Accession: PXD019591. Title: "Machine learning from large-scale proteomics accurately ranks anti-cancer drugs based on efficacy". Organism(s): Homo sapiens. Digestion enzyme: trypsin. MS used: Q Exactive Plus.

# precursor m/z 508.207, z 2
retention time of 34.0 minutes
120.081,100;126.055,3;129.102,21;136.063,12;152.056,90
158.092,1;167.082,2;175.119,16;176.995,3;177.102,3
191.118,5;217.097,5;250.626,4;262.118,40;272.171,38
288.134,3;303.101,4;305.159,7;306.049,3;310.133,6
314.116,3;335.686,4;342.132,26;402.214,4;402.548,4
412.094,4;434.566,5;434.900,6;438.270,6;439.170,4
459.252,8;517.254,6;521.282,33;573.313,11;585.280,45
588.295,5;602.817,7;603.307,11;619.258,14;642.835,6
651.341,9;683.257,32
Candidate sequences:
#1 GGFAPM[Oxidation]S[Phospho]PR (confidence 0.99)
PTMs: oxidation on M6 and phosphorylation on S7
Theoretical neutral mass: 1014.3994 Da
Intensity explained: 52%
Bonds covered: 5 of 8
Protein match: Transcription elongation factor SPT5 (SUPT5H, O00267)
Observed mass: 1014.399 Da
Residues whose order the peaks leave open: G1-F3, P5-M6
Peak annotations: Imm-F at 120.081 | y1-NH3 at 158.092 | y1 at 175.119 | b3 at 262.118 | y2 at 272.171 | y5-CH4SO²⁺ at 310.133 | y5²⁺ at 342.132 | internal-PM[Oxidation]S[Phospho] at 412.094 | y3 at 439.170 | y5-H3PO4 at 585.280 | y5-CH4SO at 619.258 | y5 at 683.257